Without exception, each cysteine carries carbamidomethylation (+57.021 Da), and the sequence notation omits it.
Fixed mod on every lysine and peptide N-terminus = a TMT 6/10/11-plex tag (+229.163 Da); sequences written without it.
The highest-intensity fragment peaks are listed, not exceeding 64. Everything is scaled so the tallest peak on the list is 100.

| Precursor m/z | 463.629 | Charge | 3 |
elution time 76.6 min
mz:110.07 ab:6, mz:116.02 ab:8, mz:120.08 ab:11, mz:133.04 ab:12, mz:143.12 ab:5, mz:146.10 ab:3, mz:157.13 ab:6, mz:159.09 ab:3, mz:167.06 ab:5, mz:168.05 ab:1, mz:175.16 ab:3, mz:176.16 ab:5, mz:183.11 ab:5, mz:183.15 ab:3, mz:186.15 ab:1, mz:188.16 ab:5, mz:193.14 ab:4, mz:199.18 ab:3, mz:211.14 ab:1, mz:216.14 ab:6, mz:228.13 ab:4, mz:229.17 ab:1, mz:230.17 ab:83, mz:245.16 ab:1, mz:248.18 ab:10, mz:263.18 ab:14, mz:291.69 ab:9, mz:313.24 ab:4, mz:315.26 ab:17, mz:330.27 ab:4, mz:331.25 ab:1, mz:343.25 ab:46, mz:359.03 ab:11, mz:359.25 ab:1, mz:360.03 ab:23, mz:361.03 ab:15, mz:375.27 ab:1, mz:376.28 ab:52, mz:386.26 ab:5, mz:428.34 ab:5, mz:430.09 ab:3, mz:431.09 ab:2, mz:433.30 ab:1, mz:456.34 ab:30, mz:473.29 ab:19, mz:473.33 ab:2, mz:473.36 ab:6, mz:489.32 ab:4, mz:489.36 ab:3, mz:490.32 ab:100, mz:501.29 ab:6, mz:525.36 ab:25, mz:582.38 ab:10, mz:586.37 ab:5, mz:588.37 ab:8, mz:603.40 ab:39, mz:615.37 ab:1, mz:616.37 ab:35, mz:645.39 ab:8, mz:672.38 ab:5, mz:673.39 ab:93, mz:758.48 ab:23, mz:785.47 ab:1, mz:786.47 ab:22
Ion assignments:
ion	m/z
imm(C(cam))	133.04
int(LN)	228.13
intact tag	230.17
a(1)+	315.26
b(1)+	343.25
y(1)-NH3+	359.25
y(1)+	376.28
a(2)+	428.34
b(2)+	456.34
y(2)-NH3+	473.29
y(2)+	490.32
y(3)-NH3+	586.37
a(3)+	588.37
y(3)+	603.40
b(3)+	616.37
a(4)+	645.39
b(4)+	673.39
a(5)+	758.48
b(5)+	786.47
Possible identities:
1) LLCGLLNK | very strong, 99%
Theoretical neutral mass: 1387.8627 Da
Organism: Oreochromis niloticus
Precursor neutral mass: 1387.865 Da

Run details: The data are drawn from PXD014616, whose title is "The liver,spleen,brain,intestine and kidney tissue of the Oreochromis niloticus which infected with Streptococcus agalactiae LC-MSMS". The analysed material came from Oreochromis niloticus niloticus. Tissue lysis in urea/SDS, reduction, alkylation, trypsin digestion, TMT labelling, pooling, high-pH reversed-phase fractionation, then nanoLC C18 with Q Exactive MS/MS (m/z 350-1300). The digest was prepared with trypsin. Precursors were fragmented using HCD; instrument: Q Exactive.